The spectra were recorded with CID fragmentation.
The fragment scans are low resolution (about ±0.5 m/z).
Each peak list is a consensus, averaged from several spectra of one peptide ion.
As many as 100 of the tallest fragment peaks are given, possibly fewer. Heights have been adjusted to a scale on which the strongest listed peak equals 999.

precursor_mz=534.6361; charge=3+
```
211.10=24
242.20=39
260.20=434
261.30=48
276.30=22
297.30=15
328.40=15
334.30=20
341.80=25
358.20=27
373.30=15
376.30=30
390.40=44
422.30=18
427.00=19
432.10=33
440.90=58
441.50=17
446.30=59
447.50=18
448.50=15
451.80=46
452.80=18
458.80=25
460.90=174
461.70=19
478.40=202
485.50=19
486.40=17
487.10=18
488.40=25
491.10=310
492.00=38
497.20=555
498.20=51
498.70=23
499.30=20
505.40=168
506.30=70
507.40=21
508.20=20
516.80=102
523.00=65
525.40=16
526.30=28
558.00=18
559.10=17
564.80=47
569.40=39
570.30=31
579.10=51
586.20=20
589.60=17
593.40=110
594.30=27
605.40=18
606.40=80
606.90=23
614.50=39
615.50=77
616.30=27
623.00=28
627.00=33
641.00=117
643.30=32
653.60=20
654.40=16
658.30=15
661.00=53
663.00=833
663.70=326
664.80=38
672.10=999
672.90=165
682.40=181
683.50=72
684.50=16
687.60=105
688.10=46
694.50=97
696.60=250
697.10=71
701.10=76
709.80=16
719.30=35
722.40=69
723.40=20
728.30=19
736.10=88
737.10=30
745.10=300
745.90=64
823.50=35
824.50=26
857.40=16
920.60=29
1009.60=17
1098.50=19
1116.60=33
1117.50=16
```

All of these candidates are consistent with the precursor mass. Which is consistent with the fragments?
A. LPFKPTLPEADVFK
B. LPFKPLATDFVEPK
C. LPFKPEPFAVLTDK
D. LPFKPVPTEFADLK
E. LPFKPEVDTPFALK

LPFKPVPTEFADLK, labeled D.

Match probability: 0.99
Matched peaks:
mz,ion
211.10,b2
242.20,y2-H2O
260.20,y2
390.40,b7(2+)
440.90,b8(2+)
446.30,y4
460.90,y8(2+)
497.20,y13(3+)
505.40,b9(2+)
593.40,y5
594.30,y5 M+1
623.00,y11(2+)
663.00,b12-H2O(2+)
672.10,b12(2+)
682.40,b6
683.50,b6 M+1
687.60,y12-H2O(2+)
696.60,y12(2+)
722.40,y6
723.40,y6 M+1
736.10,y13-H2O(2+)
745.10,y13(2+)
823.50,y7
920.60,y8
1116.60,y10
1117.50,y10 M+1